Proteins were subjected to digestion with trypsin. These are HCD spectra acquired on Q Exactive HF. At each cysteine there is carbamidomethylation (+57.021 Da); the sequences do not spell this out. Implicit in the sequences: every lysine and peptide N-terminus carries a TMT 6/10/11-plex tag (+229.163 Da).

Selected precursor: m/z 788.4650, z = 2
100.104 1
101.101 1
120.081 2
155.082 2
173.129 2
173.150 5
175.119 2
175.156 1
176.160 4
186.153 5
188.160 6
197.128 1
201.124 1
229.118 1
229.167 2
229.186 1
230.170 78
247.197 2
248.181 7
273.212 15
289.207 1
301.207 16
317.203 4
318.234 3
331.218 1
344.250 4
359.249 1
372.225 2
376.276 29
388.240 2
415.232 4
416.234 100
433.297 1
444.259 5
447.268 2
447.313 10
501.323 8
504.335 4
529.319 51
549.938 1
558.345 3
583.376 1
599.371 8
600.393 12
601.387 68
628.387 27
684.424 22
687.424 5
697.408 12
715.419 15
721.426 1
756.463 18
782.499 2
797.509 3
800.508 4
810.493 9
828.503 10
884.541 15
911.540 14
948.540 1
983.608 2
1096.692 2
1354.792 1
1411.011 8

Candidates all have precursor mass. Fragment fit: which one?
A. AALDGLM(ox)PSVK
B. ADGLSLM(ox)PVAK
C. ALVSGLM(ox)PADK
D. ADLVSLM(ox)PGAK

D

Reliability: confident, 99%
Ions assigned: 376.276 y1; 447.313 y2; 504.335 y3; 601.387 y4; 948.540 y7; 301.207 b1; 416.234 b2; 529.319 b3; 628.387 b4; 715.419 b5; 828.503 b6; 359.249 y1-NH3; 583.376 y4-H2O; 684.424 y5-CH4SO; 797.509 y6-CH4SO; 884.541 y7-CH4SO; 983.608 y8-CH4SO; 1096.692 y9-CH4SO; 697.408 b5-H2O; 810.493 b6-H2O; 911.540 b7-CH4SO; 273.212 a1; 388.240 a2; 501.323 a3; 600.393 a4; 687.424 a5; 800.508 a6; 756.463 prec-CH4SO 2+; 155.082 internal PG; 173.129 internal SL-CO; 201.124 internal SL; 229.118 internal DL; 230.170 whole tag